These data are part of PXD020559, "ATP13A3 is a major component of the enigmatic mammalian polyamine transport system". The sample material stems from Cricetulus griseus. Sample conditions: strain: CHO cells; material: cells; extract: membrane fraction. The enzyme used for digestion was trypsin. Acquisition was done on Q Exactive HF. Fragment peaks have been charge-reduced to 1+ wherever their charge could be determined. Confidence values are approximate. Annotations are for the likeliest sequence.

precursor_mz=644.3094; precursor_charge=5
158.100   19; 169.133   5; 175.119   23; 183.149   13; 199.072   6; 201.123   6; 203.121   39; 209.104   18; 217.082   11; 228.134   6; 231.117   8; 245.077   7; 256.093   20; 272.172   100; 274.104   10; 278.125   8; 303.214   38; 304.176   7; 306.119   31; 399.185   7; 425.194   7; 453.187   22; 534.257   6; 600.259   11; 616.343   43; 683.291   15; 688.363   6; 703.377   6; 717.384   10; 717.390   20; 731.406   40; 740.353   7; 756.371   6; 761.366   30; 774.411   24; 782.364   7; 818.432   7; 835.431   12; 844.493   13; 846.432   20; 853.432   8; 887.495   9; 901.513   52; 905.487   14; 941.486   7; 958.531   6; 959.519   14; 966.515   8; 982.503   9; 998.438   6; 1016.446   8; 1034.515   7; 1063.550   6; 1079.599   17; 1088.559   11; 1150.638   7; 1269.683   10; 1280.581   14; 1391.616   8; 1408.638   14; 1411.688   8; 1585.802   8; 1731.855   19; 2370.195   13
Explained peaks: 175.119 y1, 203.121 a2, 231.117 b2, 303.214 y2, 399.185 internal PVSD, 616.343 y5, 717.390 y6, 846.432 y7, 959.519 y8, 1088.559 y9, 1585.802 y14, 2370.195 y21
Likeliest peptide: MVDENC(cam)VGFDHTVKPVSDVELETPTDKR
Reliability: high
Modified residues: carbamidomethylation on C6
Molecular formula: C136H217N37O49S2
Theoretical neutral mass: 3216.5067 Da
Precursor error: +1.2 ppm
Explained intensity: 25%
Neutral mass: 3216.511 Da
Residues whose order the peaks leave open: M1-V2, D3-V7, G8-K14, P15-V19, P24-D26